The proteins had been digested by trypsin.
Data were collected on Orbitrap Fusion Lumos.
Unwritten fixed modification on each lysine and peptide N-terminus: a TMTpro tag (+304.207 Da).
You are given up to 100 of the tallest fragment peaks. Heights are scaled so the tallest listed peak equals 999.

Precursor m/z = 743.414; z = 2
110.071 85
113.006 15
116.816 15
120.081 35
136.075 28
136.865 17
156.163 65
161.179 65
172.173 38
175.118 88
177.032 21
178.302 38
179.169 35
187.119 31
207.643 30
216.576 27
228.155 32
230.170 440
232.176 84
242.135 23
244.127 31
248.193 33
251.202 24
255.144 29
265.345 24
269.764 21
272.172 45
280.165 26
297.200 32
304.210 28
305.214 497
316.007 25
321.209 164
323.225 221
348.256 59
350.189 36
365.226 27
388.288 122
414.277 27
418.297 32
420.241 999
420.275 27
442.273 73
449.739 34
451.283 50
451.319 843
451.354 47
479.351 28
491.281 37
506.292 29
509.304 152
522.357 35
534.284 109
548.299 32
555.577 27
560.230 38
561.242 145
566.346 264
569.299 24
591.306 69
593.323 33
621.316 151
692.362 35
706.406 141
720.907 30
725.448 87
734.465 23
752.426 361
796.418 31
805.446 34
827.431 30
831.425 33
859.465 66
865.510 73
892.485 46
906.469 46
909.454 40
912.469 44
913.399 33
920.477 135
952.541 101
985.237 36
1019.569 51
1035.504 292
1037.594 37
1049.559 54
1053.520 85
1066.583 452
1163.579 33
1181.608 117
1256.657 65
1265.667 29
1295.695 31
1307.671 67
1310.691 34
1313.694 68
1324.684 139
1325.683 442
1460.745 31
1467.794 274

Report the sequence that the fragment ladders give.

The 2+ precursor at m/z 743.414 corresponds to a neutral mass of 1484.813 Da.

With water plus a proton (19.018) as the starting point, the y ladder from the C-terminus reads:
y1 451.319: +432.301 = K(+304.21)
y2 566.346: +115.027 = D
y3 752.426: +186.080 = W
y4 865.510: +113.084 = L/I
y5 952.541: +87.031 = S
y6 1066.583: +114.042 = N
The whole peptide (MH+) lies 419.24 above the last y ion, matching a gap consistent with D, after taking off the terminal +304.21

From the N-terminus, the b series, with one proton (1.007) as its origin:
b1 420.241: +419.234 = a gap consistent with D, after taking off the terminal +304.21
b2 534.284: +114.043 = N
b3 621.316: +87.032 = S
b5 920.477: +299.161 = a gap that may be L/I + W (this step gives no order)
b6 1035.504: +115.027 = D
Subtracting water and the last b ion from MH+: 432.31 = K(+304.21)

Partial sequence: (419.234 Da)NSLWDK. Read L as L or I.

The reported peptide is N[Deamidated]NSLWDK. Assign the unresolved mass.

[TMTpro]-N[Deamidated] accounts for the 419.234 gap (calc. 419.234).
The peptide's calculated mass is 1484.812 Da.

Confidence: almost certain, 99%
Peak annotations:
mz,ion
420.241,b1
451.319,y1
305.214,whole tag
1066.583,y6
752.426,y3
1035.504,b6
566.346,y2
621.316,b3
920.477,b5
534.284,b2
952.541,y5
865.510,y4
1049.559,y6-NH3
892.485,a5
593.323,a3
506.292,a2